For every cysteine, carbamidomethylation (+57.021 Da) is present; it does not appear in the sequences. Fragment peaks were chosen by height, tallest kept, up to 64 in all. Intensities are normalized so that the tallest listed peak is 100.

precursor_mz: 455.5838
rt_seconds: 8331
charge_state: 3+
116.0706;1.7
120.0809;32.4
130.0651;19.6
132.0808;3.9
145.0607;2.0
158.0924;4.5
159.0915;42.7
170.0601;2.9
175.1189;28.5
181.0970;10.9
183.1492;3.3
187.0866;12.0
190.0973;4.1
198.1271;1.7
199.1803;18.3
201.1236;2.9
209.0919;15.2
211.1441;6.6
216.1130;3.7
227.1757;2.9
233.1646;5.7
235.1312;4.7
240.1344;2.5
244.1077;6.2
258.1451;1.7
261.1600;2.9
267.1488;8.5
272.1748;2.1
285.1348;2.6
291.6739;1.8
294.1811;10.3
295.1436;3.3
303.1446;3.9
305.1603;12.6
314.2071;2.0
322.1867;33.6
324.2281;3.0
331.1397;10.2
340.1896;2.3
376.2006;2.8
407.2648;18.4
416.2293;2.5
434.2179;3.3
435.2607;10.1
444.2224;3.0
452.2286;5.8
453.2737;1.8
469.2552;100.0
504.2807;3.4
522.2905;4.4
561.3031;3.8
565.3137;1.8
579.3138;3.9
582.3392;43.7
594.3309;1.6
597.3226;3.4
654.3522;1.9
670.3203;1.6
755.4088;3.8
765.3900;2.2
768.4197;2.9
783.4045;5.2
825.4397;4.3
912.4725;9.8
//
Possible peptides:
1) EPLISGWLFFR [0.99]
PTMs: none; Monoisotopic mass: 1363.7289 Da; Error: +0.5 ppm; Explained intensity: 81%; Bonds covered: 8 of 10; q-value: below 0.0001; Order not shown by the fragments: E1-L3
Peak assignments: {"175.1189": "y1", "322.1867": "y2", "469.2552": "y3", "235.1312": "y3 2+", "582.3392": "y4", "291.6739": "y4 2+", "768.4197": "y5", "825.4397": "y6", "912.4725": "y7", "340.1896": "b3", "453.2737": "b4", "597.3226": "b6", "783.4045": "b7", "158.0924": "y1-NH3", "305.1603": "y2-NH3", "452.2286": "y3-NH3", "565.3137": "y4-NH3", "376.2006": "y5-NH3 2+", "504.2807": "y8-H2O 2+", "209.0919": "b2-H2O", "435.2607": "b4-H2O", "522.2905": "b5-H2O", "579.3138": "b6-H2O", "765.3900": "b7-H2O", "755.4088": "a7", "145.0607": "internal-SG", "183.1492": "internal-PL-CO", "199.1803": "internal-LI-CO", "201.1236": "internal-IS", "211.1441": "internal-PL", "216.1130": "internal-GW-CO", "227.1757": "internal-LI", "233.1646": "internal-LF-CO", "240.1344": "internal-ISG-H2O", "244.1077": "internal-GW", "258.1451": "internal-ISG", "261.1600": "internal-LF", "267.1488": "internal-FF-CO", "295.1436": "internal-FF", "314.2071": "internal-LIS", "324.2281": "internal-PLI", "331.1397": "internal-SGW", "444.2224": "internal-ISGW", "120.0809": "imm. F", "159.0915": "imm. W"}

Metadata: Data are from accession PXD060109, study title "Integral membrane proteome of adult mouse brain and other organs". This sample is of Mus musculus origin. The sample: genotype: wild type; material: skeletal muscle; extract: integral membrane fraction (carbonate-extracted); time: adult. Digestion of the proteins employed trypsin.